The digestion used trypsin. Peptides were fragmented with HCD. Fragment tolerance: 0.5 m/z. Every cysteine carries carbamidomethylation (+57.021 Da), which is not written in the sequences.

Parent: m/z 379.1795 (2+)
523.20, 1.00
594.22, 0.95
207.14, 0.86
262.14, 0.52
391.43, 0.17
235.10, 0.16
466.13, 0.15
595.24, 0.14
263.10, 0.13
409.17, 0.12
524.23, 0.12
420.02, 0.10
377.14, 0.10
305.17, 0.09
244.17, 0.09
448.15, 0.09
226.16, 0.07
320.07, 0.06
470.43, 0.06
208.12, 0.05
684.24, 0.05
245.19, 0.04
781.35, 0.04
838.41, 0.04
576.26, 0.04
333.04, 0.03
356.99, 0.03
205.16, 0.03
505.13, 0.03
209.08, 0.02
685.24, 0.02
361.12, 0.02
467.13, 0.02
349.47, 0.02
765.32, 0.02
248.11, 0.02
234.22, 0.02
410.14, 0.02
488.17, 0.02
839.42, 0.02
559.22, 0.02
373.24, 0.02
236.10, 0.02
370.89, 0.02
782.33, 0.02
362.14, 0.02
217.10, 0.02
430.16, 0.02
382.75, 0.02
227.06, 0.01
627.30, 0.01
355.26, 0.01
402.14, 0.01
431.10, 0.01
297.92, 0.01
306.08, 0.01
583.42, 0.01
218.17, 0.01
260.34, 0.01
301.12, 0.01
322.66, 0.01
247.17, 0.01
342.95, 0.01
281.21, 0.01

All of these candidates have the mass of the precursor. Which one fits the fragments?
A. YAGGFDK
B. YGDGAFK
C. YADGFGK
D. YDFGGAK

A fits best. The counts of b and y ions that match are 8 for A, 2 for B, 5 for C and 3 for D.

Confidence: 0.99
Interpreted peaks:
207.14 a2
235.10 b2
244.17 y2-H2O
262.14 y2
409.17 y3
410.14 y3 M+1
448.15 y4-H2O
466.13 y4
467.13 y4 M+1
505.13 y5-H2O
523.20 y5
524.23 y5 M+1
576.26 y6-H2O
594.22 y6
595.24 y6 M+1